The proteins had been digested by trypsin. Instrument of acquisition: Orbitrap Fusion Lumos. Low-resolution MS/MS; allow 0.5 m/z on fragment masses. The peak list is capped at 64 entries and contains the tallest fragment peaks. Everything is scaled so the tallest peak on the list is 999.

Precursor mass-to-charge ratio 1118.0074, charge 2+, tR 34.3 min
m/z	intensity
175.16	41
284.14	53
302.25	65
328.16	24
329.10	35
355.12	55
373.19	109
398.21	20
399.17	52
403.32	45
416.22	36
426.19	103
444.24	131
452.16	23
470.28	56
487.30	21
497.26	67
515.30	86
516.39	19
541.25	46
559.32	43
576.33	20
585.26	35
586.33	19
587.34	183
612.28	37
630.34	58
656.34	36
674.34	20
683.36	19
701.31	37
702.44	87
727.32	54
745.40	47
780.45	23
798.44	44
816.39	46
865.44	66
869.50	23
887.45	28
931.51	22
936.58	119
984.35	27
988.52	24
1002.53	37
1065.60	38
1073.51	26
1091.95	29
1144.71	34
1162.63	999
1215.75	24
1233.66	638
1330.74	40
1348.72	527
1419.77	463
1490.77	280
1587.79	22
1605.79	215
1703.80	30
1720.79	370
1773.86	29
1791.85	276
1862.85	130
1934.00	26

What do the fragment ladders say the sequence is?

The 2+ precursor at m/z 1118.0074 corresponds to a neutral mass of 2234.000 Da.

The y ions, taken from the C-terminus, build up from water plus a proton (19.018):
y1 175.16: +156.14 = R
y3 403.32: +228.16 = tentatively D + L/I, or E + V, or M + P, or N + N, order unknown
y4 516.39: +113.07 = L/I
y5 587.34: +70.95 = A
y6 702.44: +115.10 = D
y7 865.44: +163.00 = Y
y8 936.58: +71.14 = A
y9 1065.60: +129.02 = E
y10 1162.63: +97.03 = P
y11 1233.66: +71.03 = A
y12 1348.72: +115.06 = D
y13 1419.77: +71.05 = A
y14 1490.77: +71.00 = A
y15 1605.79: +115.02 = D
y16 1720.79: +115.00 = D
y17 1791.85: +71.06 = A
y18 1862.85: +71.00 = A
y19 1934.00: +71.15 = A
Gap between the last y ion and the whole peptide (MH+): 301.01 = tentatively D + W, order unknown

b ladder (N-terminus first), start = proton (1.007):
b? 302.25: +301.24 = tentatively D + W, order unknown
b? 373.19: +70.94 = A
b? 444.24: +71.05 = A
b? 515.30: +71.06 = A
b? 630.34: +115.04 = D
b? 745.40: +115.06 = D
b? 816.39: +70.99 = A
b? 887.45: +71.06 = A
b? 1002.53: +115.08 = D
b? 1073.51: +70.98 = A

Combined: [301.24]AAADDAADAPEAYDAL[228.16]R. These steps give only the mass of each gap. Each L may be isoleucine.

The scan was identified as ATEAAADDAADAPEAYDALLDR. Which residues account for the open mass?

301.24 = ATE (calculated 301.127)
228.16 = LD (calculated 228.111)
The whole peptide comes to 2233.997 Da, against 2234.000 measured.

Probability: 0.99
Marked peaks: 1162.63 -> y10; 1233.66 -> y11; 1348.72 -> y12; 1419.77 -> y13; 1720.79 -> y16; 1490.77 -> y14; 1791.85 -> y17; 1605.79 -> y15; 587.34 -> y5; 444.24 -> b5; 1862.85 -> y18; 936.58 -> y8; 373.19 -> b4; 426.19 -> b5-H2O; 702.44 -> y6; 515.30 -> b6; 497.26 -> b6-H2O; 865.44 -> y7; 302.25 -> b3; 630.34 -> b7; 355.12 -> b4-H2O; 727.32 -> b8-H2O; 284.14 -> b3-H2O; 745.40 -> b8; 816.39 -> b9; 403.32 -> y3; 798.44 -> b9-H2O; 175.16 -> y1; 1330.74 -> y12-H2O; 1065.60 -> y9; 1002.53 -> b11; 612.28 -> b7-H2O; 416.22 -> a5; 1144.71 -> y10-H2O; 1703.80 -> y16-NH3; 1773.86 -> y17-H2O; 887.45 -> b10; 984.35 -> b11-H2O; 1073.51 -> b12; 1934.00 -> y19; 1215.75 -> y11-H2O; 869.50 -> b10-H2O; 1587.79 -> y15-H2O; 487.30 -> a6; 516.39 -> y4